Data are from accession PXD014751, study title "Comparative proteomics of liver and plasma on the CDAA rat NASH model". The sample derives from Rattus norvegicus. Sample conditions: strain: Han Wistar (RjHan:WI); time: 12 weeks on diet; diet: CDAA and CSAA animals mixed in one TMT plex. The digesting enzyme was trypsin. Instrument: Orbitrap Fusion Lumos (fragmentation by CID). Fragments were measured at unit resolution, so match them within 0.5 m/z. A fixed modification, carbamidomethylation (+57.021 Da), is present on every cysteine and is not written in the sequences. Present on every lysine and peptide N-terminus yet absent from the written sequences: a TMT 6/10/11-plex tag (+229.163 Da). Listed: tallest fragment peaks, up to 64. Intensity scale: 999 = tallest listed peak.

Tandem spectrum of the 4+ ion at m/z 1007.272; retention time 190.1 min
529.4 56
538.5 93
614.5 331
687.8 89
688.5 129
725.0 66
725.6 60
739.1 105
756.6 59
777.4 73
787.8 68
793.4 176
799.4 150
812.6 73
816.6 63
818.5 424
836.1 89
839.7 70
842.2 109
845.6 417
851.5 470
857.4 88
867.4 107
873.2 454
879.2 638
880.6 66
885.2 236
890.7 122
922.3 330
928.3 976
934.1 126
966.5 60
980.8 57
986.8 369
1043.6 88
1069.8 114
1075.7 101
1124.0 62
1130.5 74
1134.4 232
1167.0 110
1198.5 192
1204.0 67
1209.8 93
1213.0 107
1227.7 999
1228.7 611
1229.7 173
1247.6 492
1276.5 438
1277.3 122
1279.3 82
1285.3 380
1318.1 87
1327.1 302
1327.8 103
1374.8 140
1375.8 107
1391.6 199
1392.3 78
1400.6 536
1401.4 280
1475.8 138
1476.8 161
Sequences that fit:
1. VYATILNAGTNTDGCKEQGVTFPSGEAQEQLIR, firm
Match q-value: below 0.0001
Measured neutral mass: 4025.059 Da
What each peak is:
529.4 56 y4
538.5 93 b8++
614.5 331 y11++
687.8 89 y12++
688.5 129 ?
725.0 66 b12++
725.6 60 ?
739.1 105 ?
756.6 59 ?
777.4 73 b5
787.8 68 y14++
793.4 176 ?
799.4 150 ?
812.6 73 ?
816.6 63 y15++
818.5 424 ?
836.1 89 ?
839.7 70 ?
842.2 109 ?
845.6 417 ?
851.5 470 ?
857.4 88 y7
867.4 107 ?
873.2 454 ?
879.2 638 ?
880.6 66 y16++
885.2 236 ?
890.7 122 b6
922.3 330 ?
928.3 976 ?
934.1 126 ?
966.5 60 ?
980.8 57 ?
986.8 369 ?
1043.6 88 y9
1069.8 114 b16++
1075.7 101 b8
1124.0 62 y18++
1130.5 74 y10
1134.4 232 b17++
1167.0 110 ?
1198.5 192 b18++
1204.0 67 y19++
1209.8 93 ?
1213.0 107 ?
1227.7 999 y11
1228.7 611 y11 iso1
1229.7 173 ?
1247.6 492 ?
1276.5 438 b20++
1277.3 122 ?
1279.3 82 ?
1285.3 380 ?
1318.1 87 ?
1327.1 302 b21++
1327.8 103 ?
1374.8 140 y12
1375.8 107 y12 iso1
1391.6 199 ?
1392.3 78 ?
1400.6 536 b22++
1401.4 280 ?
1475.8 138 y13
1476.8 161 ?